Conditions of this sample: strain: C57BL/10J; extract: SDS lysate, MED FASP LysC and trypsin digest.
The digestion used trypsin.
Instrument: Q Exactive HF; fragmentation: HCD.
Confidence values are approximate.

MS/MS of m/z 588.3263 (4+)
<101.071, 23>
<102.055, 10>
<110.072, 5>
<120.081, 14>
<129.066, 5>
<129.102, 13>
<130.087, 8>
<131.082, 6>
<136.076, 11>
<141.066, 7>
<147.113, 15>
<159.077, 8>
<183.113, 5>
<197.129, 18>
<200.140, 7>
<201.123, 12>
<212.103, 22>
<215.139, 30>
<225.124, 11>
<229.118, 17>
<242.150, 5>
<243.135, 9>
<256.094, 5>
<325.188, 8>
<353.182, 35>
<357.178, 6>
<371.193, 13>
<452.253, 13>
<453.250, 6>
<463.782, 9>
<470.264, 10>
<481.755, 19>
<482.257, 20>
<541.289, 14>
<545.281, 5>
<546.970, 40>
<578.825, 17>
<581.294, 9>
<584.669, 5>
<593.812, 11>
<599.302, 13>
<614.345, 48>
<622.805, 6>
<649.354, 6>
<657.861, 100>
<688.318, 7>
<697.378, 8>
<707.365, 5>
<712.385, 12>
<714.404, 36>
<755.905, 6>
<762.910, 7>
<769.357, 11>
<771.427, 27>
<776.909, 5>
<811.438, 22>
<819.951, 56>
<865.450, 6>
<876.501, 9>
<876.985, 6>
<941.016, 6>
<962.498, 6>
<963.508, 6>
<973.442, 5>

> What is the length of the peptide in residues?
Length: 21 residues.

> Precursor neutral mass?
Mass (neutral) 2349.276 Da, computed as (m/z − 1.00728) × 4.

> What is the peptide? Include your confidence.
EIQVELPNLSATEAREIPRGK
Estimated confidence: 0.99

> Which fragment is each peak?
101.07 [Imm-Q]; 102.06 [a1]; 129.10 [y1-H2O]; 130.09 [y1-NH3]; 131.08 [int(SA-CO)]; 141.07 [int(SA-H2O)]; 147.11 [y1]; 159.08 [int(SA)]; 183.11 [int(LS-H2O)]; 201.12 [int(LS)]; 212.10 [int(PN)]; 215.14 [a2]; 225.12 [b2-H2O]; 229.12 [int(VE)]; 242.15 [int(IQ)]; 243.14 [b2]; 325.19 [int(LPN)]; 353.18 [b3-H2O]; 357.18 [int(QVE)]; 371.19 [b3]; 452.25 [b4-H2O]; 463.78 [y8²⁺]; 470.26 [b4]; 546.97 [y15³⁺]; 578.83 [y10²⁺]; 581.29 [b5-H2O]; 584.67 [y16³⁺]; 599.30 [b5]; 614.35 [y11²⁺]; 649.35 [y12-NH3²⁺]; 657.86 [y12²⁺]; 712.39 [b6]; 714.40 [y13²⁺]; 762.91 [y14-NH3²⁺]; 771.43 [y14²⁺]; 811.44 [y15-NH3²⁺]; 819.95 [y15²⁺]; 876.50 [y16²⁺]; 941.02 [y17²⁺]

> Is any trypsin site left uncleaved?
Number missed: 2, directly after R15 and R19.

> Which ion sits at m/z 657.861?
The ion y12²⁺ gives the peak at m/z 657.861; it corresponds to the last 12 residues (SATEAREIPRGK), charge 2+.

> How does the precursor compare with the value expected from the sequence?
Against the calculated m/z of 588.3236, the error is +4.6 ppm.

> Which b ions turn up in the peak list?
b2, b3, b4, b5 and b6.